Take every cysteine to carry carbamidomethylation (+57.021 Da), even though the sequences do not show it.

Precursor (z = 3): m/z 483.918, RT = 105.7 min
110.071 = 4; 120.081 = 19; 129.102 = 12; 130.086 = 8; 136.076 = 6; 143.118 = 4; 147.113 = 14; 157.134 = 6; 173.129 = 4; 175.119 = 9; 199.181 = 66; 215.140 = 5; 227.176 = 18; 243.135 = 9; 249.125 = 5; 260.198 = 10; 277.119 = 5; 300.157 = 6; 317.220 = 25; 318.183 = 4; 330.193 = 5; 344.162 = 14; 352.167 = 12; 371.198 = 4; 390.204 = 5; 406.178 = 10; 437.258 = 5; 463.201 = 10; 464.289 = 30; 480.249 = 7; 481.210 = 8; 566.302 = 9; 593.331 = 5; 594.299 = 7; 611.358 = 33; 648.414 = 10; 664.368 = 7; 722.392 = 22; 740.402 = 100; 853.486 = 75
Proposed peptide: GGLADCVLALGFEK 0.90
Modifications: only the fixed ones
Calculated mass: 1448.7334 Da
Matched intensity: 11%
Bond coverage: 4 of 13
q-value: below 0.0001
Source protein: propanoyl-CoA C-acyltransferase (ltp1, O33332)
Matched peaks: 147.113 -> y1, 480.249 -> y4, 593.331 -> y5, 664.368 -> y6, 129.102 -> y1-H2O, 130.086 -> y1-NH3, 120.081 -> Imm-F

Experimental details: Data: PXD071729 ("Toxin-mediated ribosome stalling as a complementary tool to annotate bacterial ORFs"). Origin (species): Mycobacterium tuberculosis H37Rv. The digestion used trypsin. Measured on Orbitrap Eclipse.